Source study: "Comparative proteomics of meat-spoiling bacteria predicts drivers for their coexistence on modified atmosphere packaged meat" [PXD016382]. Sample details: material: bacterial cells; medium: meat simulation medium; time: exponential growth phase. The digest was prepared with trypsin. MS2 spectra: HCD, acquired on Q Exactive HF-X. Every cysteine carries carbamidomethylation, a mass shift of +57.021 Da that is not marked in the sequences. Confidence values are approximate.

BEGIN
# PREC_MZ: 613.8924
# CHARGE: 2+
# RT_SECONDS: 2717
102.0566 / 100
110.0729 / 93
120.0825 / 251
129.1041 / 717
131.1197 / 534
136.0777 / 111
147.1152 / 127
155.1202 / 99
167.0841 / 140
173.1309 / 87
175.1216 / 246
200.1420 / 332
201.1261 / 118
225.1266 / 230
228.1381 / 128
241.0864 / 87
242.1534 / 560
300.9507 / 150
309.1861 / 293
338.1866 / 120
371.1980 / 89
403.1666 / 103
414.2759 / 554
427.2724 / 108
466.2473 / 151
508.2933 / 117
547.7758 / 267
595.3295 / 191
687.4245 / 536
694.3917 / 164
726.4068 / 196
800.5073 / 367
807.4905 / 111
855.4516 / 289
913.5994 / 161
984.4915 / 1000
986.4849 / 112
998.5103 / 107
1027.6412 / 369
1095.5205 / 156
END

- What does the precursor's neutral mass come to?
  From (m/z − 1.00728) × 2 we get 1225.770 Da.

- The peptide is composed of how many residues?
  11 amino acid residues.

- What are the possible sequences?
  - AKNLISLAIQR	near certain, 99%

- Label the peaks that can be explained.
  175.1216 -> y1; 687.4245 -> y6; 800.5073 -> y7; 913.5994 -> y8; 1027.6412 -> y9; 200.1420 -> b2; 427.2724 -> b4
Looks chimeric with: LQEEIFQYR, charge 2, m/z 613.32; its peaks: 242.1534 -> b2; 338.1866 -> y2; 371.1980 -> b3; 466.2473 -> y3; 726.4068 -> y5; 855.4516 -> y6; 984.4915 -> y7